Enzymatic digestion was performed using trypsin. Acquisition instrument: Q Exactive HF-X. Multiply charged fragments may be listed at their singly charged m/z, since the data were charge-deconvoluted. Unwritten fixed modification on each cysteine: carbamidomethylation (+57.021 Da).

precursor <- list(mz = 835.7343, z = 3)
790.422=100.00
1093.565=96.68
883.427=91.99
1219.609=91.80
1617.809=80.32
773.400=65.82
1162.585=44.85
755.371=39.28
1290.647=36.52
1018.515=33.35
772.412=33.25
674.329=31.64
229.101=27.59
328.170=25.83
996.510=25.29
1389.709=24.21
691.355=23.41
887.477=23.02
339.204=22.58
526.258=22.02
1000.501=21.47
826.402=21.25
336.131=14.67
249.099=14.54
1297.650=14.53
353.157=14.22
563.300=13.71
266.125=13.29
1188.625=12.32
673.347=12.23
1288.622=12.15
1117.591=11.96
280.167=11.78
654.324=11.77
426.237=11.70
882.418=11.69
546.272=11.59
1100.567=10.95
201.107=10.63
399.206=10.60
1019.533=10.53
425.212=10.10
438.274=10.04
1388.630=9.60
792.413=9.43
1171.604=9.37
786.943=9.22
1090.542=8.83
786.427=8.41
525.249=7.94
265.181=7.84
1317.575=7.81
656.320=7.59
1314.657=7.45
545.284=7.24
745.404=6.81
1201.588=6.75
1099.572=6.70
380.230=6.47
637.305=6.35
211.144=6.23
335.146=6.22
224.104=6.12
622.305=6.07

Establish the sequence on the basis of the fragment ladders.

The precursor, m/z 835.7343 with charge state 3+, has neutral mass 2504.181 Da.

y ladder from the C-terminus, baseline water + proton = 19.018:
y? 265.181: +246.163 = an unread stretch
y? 425.212: +160.031 = C(+57.02)
y? 526.258: +101.046 = T
y? 654.324: +128.066 = Q
y? 755.371: +101.047 = T
y? 826.402: +71.031 = A
y? 883.427: +57.025 = G
y? 996.510: +113.083 = L/I
y? 1093.565: +97.055 = P
y? 1317.575: +224.010 = an unread stretch
y? 1388.630: +71.055 = A
Last y ion to MH+: 1116.56 = an unread stretch

In the b series, reading runs from the N-terminus and begins at a proton (1.007):
b2 266.125: +265.118 = possibly H + Q
b3 353.157: +87.032 = S
b5 563.300: +210.143 = possibly L/I + P
b6 691.355: +128.055 = Q
b7 790.422: +99.067 = V
b8 887.477: +97.055 = P
b9 1018.515: +131.038 = M
b10 1117.591: +99.076 = V
b11 1188.625: +71.034 = A

So far the sequence reads {265.118}S{210.143}QVPMVA{224.010}PLGATQTC{246.163}, with masses in place of the unread parts. L = Leu or Ile.

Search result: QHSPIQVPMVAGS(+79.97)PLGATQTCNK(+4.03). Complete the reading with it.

265.118 Da is QH, whose residues add up to 265.117.
210.143 Da is PI, whose residues add up to 210.137.
224.010 Da is GS(+79.97), whose residues add up to 224.020.
246.163 Da is NK(+4.03), whose residues add up to 246.163.
Calculated mass 2504.185 Da; observed 2504.181 Da.

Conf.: 99%
Peak identities: int PM-CO 201.107 | int PI 211.144 | int PM 229.101 | b(2)-NH3 249.099 | y(2) 265.181 | b(2) 266.125 | int VPM 328.170 | b(3)-H2O 335.146 | b(3)-NH3 336.131 | int PIQ 339.204 | b(3) 353.157 | int PMVA 399.206 | y(3) 425.212 | int SPIQ 426.237 | int PIQV 438.274 | y(4) 526.258 | b(5)-H2O 545.284 | b(5)-NH3 546.272 | b(5) 563.300 | y(5) 654.324 | b(6)-H2O 673.347 | b(6)-NH3 674.329 | b(6) 691.355 | y(6) 755.371 | b(7)-H2O 772.412 | b(7)-NH3 773.400 | b(7) 790.422 | y(7) 826.402 | y(8) 883.427 | b(8) 887.477 | y(9) 996.510 | b(9)-H2O 1000.501 | b(9) 1018.515 | y(10) 1093.565 | b(10)-H2O 1099.572 | b(10)-NH3 1100.567 | b(10) 1117.591 | y(11)-H3PO4 1162.585 | b(11)-NH3 1171.604 | b(11) 1188.625 | y(12)-H3PO4 1219.609 | y(13)-H3PO4 1290.647 | b(13)-H3PO4 1314.657 | y(12) 1317.575 | y(13) 1388.630 | y(14)-H3PO4 1389.709 | y(16)-H3PO4 1617.809